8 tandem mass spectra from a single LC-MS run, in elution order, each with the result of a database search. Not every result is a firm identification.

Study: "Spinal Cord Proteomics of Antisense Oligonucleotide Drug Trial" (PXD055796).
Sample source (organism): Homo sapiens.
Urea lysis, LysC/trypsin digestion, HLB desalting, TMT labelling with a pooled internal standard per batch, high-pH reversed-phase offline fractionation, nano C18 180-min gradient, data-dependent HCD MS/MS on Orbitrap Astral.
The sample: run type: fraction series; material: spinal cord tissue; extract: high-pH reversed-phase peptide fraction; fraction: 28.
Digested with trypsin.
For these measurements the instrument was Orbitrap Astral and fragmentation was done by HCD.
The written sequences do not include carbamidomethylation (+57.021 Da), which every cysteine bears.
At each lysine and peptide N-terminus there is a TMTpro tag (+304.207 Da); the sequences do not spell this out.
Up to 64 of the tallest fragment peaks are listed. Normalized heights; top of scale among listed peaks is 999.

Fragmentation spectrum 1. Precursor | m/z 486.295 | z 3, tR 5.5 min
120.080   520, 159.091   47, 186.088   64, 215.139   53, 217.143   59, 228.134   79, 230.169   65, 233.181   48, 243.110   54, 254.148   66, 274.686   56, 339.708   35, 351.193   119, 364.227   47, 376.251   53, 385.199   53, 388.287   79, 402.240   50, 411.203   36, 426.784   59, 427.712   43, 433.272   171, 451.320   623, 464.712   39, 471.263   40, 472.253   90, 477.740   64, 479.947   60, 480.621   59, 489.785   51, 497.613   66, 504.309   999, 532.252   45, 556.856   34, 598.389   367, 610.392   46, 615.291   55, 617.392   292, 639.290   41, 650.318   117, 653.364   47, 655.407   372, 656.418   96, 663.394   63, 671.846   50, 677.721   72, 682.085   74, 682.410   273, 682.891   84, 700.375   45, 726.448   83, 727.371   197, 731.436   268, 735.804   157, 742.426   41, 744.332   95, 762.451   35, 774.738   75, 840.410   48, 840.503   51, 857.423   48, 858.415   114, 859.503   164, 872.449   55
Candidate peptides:
  AGALNAGFK: confident, 99%
Calculated monoisotopic mass: 1455.8695 Da | Intensity explained: 55% | Protein's organism: Homo sapiens | Precursor neutral mass: 1455.863 Da
Peak labels: imm. F (120.08) | internal-NA (186.09) | internal-LN (228.13) | internal-NAG (243.11) | b(1) (376.25) | b(2) (433.27) | y(1) (451.32) | precursor-NH3+++ (480.62) | b(3) (504.31) | y(2) (598.39) | b(4) (617.39) | y(3) (655.41) | y(4) (726.45) | b(5) (731.44) | b(7) (859.50)

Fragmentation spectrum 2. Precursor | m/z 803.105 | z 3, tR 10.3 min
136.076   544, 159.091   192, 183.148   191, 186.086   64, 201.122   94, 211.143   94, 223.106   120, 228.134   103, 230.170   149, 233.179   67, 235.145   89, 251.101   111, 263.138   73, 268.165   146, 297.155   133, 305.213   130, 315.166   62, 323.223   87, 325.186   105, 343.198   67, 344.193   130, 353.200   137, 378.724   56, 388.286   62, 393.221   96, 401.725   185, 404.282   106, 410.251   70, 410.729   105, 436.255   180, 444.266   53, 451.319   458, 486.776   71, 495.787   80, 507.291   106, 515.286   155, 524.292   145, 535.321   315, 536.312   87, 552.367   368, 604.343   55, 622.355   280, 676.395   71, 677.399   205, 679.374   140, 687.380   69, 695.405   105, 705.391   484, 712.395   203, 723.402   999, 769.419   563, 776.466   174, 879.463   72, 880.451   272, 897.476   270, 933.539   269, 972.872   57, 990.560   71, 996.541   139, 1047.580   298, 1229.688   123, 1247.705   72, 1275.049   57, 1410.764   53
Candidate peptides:
  MVSTPIGGLSYVQGCTK picked at isotope +1: confident, 99%
Calculated monoisotopic mass: 2405.2944 Da | Intensity explained: 71% | Protein's organism: Homo sapiens | Precursor neutral mass: 2406.293 Da (M+1 peak)
Peak labels: imm. Y (136.08) | internal-PI-CO (183.15) | internal-QG (186.09) | internal-LS (201.12) | internal-PI (211.14) | internal-SY-CO (223.11) | internal-VQ (228.13) | internal-YV-CO (235.15) | internal-SY (251.10) | internal-YV (263.14) | internal-PIG (268.17) | whole tag (305.21) | internal-GGLS (315.17) | internal-PIGG (325.19) | b(1) (436.26) | y(1) (451.32) | b(2) (535.32) | y(2) (552.37) | b(3)-H2O (604.34) | b(3) (622.36) | a(4) (695.41) | b(4)-H2O (705.39) | y(3) (712.40) | b(4) (723.40) | y(4) (769.42) | y(5)-H2O (879.46) | y(5)-NH3 (880.45) | y(5) (897.48) | b(6) (933.54) | b(7) (990.56) | y(6) (996.54) | b(8) (1047.58) | b(10)-H2O (1229.69) | b(10) (1247.71) | b(11) (1410.76)

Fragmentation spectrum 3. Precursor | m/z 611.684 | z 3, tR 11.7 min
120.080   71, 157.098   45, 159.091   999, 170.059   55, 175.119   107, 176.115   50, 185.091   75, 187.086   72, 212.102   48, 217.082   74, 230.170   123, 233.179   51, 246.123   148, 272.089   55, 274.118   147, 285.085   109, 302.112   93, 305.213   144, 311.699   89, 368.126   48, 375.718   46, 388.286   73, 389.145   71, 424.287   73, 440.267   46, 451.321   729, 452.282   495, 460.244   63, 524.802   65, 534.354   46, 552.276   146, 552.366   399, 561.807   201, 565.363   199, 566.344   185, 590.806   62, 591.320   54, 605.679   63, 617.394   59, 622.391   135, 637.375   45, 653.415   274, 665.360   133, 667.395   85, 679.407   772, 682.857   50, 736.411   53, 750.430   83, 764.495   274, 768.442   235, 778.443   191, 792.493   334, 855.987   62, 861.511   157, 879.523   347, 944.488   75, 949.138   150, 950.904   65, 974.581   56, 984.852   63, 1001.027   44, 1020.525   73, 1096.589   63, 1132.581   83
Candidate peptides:
  FIGGLSWDTTK: confident, 99%
Calculated monoisotopic mass: 1832.0329 Da | Intensity explained: 67% | Protein's organism: Homo sapiens | Precursor neutral mass: 1832.030 Da
Peak labels: imm. F (120.08) | imm. W (159.09) | internal-DT (217.08) | internal-SW-CO (246.12) | internal-SW (274.12) | internal-WD (302.11) | whole tag (305.21) | y(4)-H2O++ (375.72) | internal-SWD (389.15) | a(1) (424.29) | y(1) (451.32) | b(1) (452.28) | y(2)-H2O (534.35) | y(2) (552.37) | b(2) (565.36) | precursor-H2O+++ (605.68) | b(3) (622.39) | y(3) (653.42) | b(4) (679.41) | y(4)-H2O (750.43) | a(5) (764.50) | y(4) (768.44) | b(5) (792.49) | b(6)-H2O (861.51) | b(6) (879.52)

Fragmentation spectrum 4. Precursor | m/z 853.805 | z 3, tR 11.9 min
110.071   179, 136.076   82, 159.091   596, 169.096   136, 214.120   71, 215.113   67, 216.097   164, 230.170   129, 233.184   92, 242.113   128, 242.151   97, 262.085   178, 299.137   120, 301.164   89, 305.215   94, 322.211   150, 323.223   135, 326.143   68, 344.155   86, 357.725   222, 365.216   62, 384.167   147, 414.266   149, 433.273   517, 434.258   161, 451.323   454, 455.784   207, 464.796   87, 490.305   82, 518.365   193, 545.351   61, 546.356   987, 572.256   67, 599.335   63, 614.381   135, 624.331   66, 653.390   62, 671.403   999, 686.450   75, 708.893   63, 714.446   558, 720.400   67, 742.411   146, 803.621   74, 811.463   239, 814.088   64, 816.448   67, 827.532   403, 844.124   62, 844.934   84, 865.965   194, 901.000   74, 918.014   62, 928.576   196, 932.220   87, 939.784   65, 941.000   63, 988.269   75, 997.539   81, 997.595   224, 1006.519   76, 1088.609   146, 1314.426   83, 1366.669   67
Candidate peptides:
  QIPAITCIQSQ(+0.98)WRGYK picked at isotope +1: likely, 70%
  QIPAITCIQ(+0.98)SQWRGYK picked at isotope +1: unlikely, 15%
  QIPAITCIQSQWRGYK picked at isotope +2: unlikely, 5%
The 1 Da shift has two readings: isotope or deamidation.
Protein's organism: Homo sapiens | Precursor neutral mass: 2558.393 Da (M+1 peak)
Peak labels, taking the likeliest candidate: imm. Y (136.08) | imm. W (159.09) | internal-PA (169.10) | internal-QS (216.10) | internal-IQ (242.15) | internal-TC (262.09) | whole tag (305.22) | b(1) (433.27) | y(1) (451.32) | a(2) (518.37) | b(2) (546.36) | y(2) (614.38) | y(3)-H2O (653.39) | y(3) (671.40) | a(4) (686.45) | b(4) (714.45) | b(5) (827.53) | b(6) (928.58) | b(7) (1088.61)

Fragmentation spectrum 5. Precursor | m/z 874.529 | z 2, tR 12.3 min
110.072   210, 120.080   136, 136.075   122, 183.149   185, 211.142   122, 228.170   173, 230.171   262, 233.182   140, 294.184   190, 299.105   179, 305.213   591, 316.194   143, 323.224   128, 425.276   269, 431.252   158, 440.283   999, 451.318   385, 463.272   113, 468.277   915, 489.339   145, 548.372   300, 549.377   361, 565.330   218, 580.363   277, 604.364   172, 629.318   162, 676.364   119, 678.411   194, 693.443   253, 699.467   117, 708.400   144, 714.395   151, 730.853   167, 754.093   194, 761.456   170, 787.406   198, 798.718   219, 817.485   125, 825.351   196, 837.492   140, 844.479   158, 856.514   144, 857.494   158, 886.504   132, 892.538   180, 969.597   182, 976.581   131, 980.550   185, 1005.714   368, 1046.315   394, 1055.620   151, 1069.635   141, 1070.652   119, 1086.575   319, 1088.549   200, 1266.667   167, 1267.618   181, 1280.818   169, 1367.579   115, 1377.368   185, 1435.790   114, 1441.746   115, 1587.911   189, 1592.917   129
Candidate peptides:
  YPITLYLEK: confident, 99%
Calculated monoisotopic mass: 1747.0417 Da | Intensity explained: 38% | Precursor neutral mass: 1747.043 Da
Peak labels: imm. Y (136.08) | whole tag (305.21) | internal-PITL (425.28) | a(1) (440.28) | y(1) (451.32) | b(1) (468.28) | b(2) (565.33) | y(2) (580.36) | b(3) (678.41) | y(3) (693.44) | b(4)-H2O (761.46) | y(4) (856.51) | b(5) (892.54) | y(5) (969.60) | b(6) (1055.62) | y(6) (1070.65)

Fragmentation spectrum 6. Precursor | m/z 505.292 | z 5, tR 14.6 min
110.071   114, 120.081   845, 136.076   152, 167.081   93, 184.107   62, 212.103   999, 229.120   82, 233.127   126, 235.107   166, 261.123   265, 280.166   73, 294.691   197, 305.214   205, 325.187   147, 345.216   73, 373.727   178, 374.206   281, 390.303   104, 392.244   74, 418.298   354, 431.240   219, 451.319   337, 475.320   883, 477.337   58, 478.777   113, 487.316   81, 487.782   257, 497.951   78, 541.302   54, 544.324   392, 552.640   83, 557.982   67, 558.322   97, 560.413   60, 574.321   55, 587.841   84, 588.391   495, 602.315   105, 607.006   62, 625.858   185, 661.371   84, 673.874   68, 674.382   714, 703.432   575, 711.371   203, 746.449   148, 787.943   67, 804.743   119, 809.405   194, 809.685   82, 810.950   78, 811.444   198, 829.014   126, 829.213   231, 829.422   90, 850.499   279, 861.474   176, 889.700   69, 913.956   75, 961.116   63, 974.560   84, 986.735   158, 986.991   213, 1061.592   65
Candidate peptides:
  LGLDFPNLPYLIDGTHK picked at isotope +1: confident, 99%
Calculated monoisotopic mass: 2520.4237 Da | Intensity explained: 72% | Protein's organism: Homo sapiens | Precursor neutral mass: 2521.424 Da (M+1 peak)
Peak labels: imm. H (110.07) | imm. F (120.08) | imm. Y (136.08) | internal-PN-CO (184.11) | internal-PN (212.10) | internal-LD (229.12) | internal-PY-CO (233.13) | internal-PY (261.12) | y(2)++ (294.69) | whole tag (305.21) | internal-PNL (325.19) | y(3)++ (345.22) | y(4)++ (373.73) | internal-LPY (374.21) | a(1) (390.30) | b(1) (418.30) | y(5)++ (431.24) | y(1) (451.32) | b(2) (475.32) | y(6)-H2O++ (478.78) | y(6)++ (487.78) | y(7)++ (544.32) | y(12)+++ (557.98) | a(3) (560.41) | internal-PYLID (602.32) | y(13)+++ (607.01) | y(8)++ (625.86) | y(9)++ (674.38) | b(4) (703.43) | y(4) (746.45) | y(11)++ (787.94) | b(5) (850.50) | y(5) (861.47) | y(6) (974.56) | b(7) (1061.59)

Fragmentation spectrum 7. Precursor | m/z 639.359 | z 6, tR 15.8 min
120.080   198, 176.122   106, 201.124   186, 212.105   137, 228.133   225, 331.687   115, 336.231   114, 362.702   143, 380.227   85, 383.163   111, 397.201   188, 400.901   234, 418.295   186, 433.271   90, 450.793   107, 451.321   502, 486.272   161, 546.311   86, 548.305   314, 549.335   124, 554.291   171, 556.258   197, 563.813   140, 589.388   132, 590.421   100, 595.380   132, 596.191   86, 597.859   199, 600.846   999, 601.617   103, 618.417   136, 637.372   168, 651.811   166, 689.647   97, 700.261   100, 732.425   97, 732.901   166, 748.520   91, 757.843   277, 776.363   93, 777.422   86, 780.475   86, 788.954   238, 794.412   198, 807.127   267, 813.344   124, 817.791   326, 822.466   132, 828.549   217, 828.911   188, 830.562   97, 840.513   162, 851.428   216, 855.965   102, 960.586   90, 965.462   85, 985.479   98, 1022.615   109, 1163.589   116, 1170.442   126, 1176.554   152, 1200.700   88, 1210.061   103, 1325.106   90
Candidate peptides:
  ISLPLPNFSSLNLRETN(+0.98)LDSLPLVDTHSK picked at isotope +1: unlikely, 20%
  ISLPLPNFSSLN(+0.98)LRETNLDSLPLVDTHSK picked at isotope +1: unlikely, 20%
  ISLPLPN(+0.98)FSSLNLRETNLDSLPLVDTHSK picked at isotope +1: unlikely, 15%
Precursor neutral mass: 3830.110 Da (M+1 peak)
Peak labels, taking the likeliest candidate: imm. F (120.08) | y(4)-NH3++ (380.23) | y(8)+++ (400.90) | b(1) (418.30) | y(1) (451.32) | a(3) (590.42) | y(8)++ (600.85) | b(3) (618.42) | b(5) (828.55) | b(7)-NH3 (1022.62) | y(8) (1200.70)

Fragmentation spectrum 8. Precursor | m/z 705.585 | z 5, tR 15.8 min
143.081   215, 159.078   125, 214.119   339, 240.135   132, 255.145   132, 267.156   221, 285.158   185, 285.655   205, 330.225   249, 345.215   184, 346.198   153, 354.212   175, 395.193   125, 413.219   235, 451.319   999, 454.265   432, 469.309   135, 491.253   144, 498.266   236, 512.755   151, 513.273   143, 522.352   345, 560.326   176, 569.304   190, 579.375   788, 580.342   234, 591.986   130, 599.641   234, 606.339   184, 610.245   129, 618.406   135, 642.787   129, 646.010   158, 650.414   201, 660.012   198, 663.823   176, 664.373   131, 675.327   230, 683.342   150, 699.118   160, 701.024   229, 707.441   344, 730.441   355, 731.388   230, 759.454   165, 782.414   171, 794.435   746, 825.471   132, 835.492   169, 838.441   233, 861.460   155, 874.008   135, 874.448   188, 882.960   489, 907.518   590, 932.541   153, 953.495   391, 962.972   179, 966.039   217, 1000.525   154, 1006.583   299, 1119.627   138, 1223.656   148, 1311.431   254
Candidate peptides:
  FQVDLVSEN(+0.98)AGRAAAAAAAAAAAAAAAGAGAGAK picked at isotope +2: probable, 90%
Calculated monoisotopic mass: 3520.8883 Da | Intensity explained: 39% | Protein's organism: Homo sapiens | Precursor neutral mass: 3522.889 Da (M+2 peak)
Peak labels: internal-AAA (214.12) | y(1) (451.32) | y(2) (522.35) | y(11)++ (560.33) | y(3) (579.38) | b(2) (580.34) | y(4) (650.41) | y(5) (707.44) | b(4) (794.44) | y(7) (835.49) | b(13)-NH3++ (838.44) | b(5) (907.52) | b(16)++ (953.50) | b(6) (1006.58) | y(11) (1119.63)